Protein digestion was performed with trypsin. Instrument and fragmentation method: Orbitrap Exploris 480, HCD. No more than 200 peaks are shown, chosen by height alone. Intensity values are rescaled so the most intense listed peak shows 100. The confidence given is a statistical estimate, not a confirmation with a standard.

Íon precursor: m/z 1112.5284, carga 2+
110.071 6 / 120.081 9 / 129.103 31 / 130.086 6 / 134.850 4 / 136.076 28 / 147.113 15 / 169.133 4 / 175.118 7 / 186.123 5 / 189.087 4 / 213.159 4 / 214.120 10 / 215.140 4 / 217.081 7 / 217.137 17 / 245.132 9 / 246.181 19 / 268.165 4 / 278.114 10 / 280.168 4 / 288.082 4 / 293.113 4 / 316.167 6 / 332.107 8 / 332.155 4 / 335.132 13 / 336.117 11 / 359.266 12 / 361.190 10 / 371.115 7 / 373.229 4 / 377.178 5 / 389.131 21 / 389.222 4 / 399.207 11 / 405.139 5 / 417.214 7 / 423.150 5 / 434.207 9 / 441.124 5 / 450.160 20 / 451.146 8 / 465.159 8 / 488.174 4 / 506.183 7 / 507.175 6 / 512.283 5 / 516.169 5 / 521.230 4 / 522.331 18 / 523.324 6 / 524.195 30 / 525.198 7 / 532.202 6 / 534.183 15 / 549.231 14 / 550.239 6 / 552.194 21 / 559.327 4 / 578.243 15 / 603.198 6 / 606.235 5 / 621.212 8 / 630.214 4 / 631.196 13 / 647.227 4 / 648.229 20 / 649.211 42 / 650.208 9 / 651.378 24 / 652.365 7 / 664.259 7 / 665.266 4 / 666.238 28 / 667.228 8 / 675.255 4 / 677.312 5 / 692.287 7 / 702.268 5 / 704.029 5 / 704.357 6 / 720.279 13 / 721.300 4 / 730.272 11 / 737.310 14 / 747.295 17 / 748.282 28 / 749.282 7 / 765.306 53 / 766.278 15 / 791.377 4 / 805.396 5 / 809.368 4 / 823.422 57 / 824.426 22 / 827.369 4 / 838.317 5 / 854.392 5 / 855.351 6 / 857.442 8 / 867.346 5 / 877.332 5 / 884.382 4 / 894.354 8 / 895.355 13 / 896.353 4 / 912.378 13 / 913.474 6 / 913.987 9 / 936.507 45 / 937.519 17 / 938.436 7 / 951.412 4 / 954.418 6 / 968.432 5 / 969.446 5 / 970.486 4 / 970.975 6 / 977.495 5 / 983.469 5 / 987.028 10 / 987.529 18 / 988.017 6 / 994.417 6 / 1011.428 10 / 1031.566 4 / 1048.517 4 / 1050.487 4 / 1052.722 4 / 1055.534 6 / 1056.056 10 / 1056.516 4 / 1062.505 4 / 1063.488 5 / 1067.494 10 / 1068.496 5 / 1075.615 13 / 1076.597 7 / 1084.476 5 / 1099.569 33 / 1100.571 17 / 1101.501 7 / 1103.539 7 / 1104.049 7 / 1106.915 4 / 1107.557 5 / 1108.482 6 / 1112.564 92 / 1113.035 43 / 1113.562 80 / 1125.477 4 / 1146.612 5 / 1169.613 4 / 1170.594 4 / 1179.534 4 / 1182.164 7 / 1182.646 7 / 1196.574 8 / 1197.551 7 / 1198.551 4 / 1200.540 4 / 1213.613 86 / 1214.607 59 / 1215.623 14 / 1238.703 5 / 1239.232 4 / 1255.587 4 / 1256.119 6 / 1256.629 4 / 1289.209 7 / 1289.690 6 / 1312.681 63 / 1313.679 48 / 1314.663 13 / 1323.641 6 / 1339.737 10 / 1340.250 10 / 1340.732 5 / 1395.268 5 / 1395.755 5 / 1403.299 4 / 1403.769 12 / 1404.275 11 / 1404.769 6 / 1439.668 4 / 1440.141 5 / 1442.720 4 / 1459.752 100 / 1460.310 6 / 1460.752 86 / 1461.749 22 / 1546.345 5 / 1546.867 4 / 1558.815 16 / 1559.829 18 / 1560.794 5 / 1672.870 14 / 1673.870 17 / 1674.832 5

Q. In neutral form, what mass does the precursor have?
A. 2223.042 Da. Working: subtract the proton mass 1.00728 from the m/z, then multiply by 2.

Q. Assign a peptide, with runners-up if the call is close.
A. TDDGYNVFVNYLGDEYIVK (confidence 0.99)

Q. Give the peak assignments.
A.
147.113	y1
246.181	y2
359.266	y3
522.331	y4
651.378	y5
823.422	y7
936.507	y8
1099.569	y9
1213.613	y10
1312.681	y11
1459.752	y12
1558.815	y13
1672.870	y14
217.081	b2
332.107	b3
389.131	b4
552.194	b5
666.238	b6
765.306	b7
912.378	b8
1125.477	b10
129.103	y1-18
130.086	y1-17
1442.720	y12-17
534.183	b5-18
648.229	b6-18
649.211	b6-17
747.295	b7-18
748.282	b7-17
895.355	b8-17
994.417	b9-17
189.087	a2
737.310	a7
884.382	a8
186.123	internal NV-28
213.159	internal IV
214.120	internal NV
278.114	internal YN
288.082	internal DDG
293.113	internal EY
336.117	internal DGY
361.190	internal NVF
434.207	internal GYNV
450.160	internal DGYN
451.146	internal DDGY
120.081	imm(F)
136.076	imm(Y)
749.282	b7-17 isotope
824.426	y7 isotope
896.353	b8-17 isotope
1100.571	y9 isotope
1214.607	y10 isotope
1313.679	y11 isotope
1460.752	y12 isotope
1461.749	y12 2nd isotope
1559.829	y13 isotope
1673.870	y14 isotope

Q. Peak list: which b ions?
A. b2, b3, b4, b5, b6, b7, b8 and b10.